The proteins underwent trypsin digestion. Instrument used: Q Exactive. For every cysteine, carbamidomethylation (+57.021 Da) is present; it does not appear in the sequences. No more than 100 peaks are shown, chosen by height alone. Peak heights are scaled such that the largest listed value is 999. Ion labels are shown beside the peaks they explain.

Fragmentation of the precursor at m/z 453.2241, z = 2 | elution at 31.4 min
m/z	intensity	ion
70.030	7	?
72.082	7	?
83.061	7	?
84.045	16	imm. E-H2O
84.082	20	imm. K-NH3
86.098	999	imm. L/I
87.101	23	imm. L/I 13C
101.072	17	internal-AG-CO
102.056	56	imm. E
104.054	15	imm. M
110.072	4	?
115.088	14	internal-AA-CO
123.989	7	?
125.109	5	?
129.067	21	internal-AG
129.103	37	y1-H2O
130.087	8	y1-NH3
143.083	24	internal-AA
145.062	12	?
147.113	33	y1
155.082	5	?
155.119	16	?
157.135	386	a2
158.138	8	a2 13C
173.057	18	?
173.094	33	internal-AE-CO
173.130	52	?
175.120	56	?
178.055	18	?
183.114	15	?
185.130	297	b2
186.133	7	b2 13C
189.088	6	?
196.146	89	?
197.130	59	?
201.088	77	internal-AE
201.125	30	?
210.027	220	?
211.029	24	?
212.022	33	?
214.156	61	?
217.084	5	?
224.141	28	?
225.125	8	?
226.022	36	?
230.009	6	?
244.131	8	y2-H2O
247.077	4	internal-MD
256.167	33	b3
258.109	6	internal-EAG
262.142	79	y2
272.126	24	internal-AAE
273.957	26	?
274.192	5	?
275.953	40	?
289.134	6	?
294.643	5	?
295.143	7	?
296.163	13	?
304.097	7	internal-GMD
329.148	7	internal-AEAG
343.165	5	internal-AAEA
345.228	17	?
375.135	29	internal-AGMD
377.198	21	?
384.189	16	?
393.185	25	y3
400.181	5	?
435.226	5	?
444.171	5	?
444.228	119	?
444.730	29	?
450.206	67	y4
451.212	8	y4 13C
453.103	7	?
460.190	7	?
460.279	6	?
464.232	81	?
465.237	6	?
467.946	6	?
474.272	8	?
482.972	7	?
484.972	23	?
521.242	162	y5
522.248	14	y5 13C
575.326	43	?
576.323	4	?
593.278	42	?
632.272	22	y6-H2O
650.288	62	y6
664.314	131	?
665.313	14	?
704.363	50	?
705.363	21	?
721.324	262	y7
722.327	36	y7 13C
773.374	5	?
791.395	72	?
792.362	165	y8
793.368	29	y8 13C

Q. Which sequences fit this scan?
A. LAAEAGMDK
P(correct): 99%
Alternative assignments: none found
Looks chimeric with: QIAESAMR/2 at m/z 453.23, with y1 175.120, y3 377.198, y4 464.232, y5 593.278, y6 664.314